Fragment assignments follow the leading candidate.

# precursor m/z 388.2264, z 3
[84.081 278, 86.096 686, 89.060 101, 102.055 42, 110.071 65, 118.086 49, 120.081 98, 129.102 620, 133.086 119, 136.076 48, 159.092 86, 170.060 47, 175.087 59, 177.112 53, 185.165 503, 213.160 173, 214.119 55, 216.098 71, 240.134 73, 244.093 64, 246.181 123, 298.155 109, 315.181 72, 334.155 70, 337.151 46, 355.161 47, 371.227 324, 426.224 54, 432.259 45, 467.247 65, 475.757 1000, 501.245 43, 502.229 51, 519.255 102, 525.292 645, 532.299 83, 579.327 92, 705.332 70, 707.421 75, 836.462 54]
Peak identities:
y1	118.09
y2	246.18
y3	432.26
y4	579.33
y5	707.42
y6	836.46
y7 2+	475.76
y8 2+	525.29
b2	213.16
y7-NH3 2+	467.25
a2	185.17
internal VN	214.12
internal NE-CO	216.10
internal NE	244.09
internal WK	315.18
internal FW	334.16
internal NEKF	519.26
Imm-K-NH3	84.08
Imm-L/I	86.10
Imm-E	102.06
Imm-F	120.08
Imm-W	159.09
Likeliest peptide: LVNEKFWKV
Conf.: high
Formula: C57H87N13O13 | Mass error: +2.4 ppm | Matched intensity: 69% | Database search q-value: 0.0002 | From protein: E3 ubiquitin-protein ligase RING1 (RING1, Q06587) | Residues: 383-391 | Organism: Homo sapiens | Measured neutral mass: 1161.657 Da

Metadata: Taxonomy: Homo sapiens. A protease was not used on the sample before the peptides were measured. Setup: Orbitrap Fusion, HCD.